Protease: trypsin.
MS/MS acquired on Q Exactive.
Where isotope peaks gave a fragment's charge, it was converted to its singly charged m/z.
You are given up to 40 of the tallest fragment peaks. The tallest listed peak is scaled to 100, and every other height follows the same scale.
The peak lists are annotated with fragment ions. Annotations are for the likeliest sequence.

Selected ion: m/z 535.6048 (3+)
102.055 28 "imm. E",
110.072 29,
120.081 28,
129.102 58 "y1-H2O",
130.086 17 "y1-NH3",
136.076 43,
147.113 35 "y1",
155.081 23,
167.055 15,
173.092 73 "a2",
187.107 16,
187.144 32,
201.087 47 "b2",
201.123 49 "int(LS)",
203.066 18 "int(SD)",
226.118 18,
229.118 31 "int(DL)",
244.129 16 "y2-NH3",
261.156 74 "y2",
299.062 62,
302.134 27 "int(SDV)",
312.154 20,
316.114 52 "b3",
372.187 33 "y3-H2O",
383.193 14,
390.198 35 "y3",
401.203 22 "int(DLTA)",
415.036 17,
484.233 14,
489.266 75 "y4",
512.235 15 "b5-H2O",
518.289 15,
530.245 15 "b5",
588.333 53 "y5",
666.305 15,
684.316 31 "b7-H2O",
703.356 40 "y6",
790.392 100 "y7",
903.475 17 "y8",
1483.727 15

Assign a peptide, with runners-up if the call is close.
1) AEDLTATLSDVVENK: 99%

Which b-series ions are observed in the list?
b2, b3 and b5.

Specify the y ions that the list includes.
y1, y2, y3, y4, y5, y6, y7 and y8.

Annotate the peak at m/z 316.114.
The peak at m/z 316.114 is the ion b3, which here means the first 3 residues (AED), charge 1+.